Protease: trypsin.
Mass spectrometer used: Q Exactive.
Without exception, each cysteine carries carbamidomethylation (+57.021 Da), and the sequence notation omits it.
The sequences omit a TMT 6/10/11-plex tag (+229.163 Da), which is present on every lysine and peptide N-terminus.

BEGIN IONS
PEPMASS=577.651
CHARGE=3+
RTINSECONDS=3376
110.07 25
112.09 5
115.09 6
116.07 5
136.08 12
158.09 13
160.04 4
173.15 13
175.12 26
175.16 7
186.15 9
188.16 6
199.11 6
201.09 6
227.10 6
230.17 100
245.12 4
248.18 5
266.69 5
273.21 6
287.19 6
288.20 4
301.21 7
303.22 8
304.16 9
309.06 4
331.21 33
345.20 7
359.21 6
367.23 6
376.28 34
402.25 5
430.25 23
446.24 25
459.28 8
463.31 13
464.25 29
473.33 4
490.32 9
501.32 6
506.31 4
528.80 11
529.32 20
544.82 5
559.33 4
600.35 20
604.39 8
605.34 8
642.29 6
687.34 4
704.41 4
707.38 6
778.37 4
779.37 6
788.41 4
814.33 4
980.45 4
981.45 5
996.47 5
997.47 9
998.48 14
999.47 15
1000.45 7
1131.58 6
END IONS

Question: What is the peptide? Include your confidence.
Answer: AEVAPEEDERK
Probability correct: 0.99

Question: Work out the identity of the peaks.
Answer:
* 112.09 = immonium R-NH3
* 230.17 = tag ion
* 266.69 = y2^2
* 273.21 = a1
* 301.21 = b1
* 331.21 = y3^2
* 376.28 = y1
* 402.25 = a2
* 430.25 = b2
* 501.32 = a3
* 529.32 = b3
* 600.35 = b4
* 1131.58 = y7

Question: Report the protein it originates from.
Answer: Cyclic AMP-dependent transcription factor ATF-3 (ATF3, P18847), residues 79 to 89.

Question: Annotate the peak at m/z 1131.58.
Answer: m/z 1131.58 is assigned as y7, that is, the last 7 residues (PEEDERK), charge 1+.

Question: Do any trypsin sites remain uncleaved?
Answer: Total missed: 1 (after R10).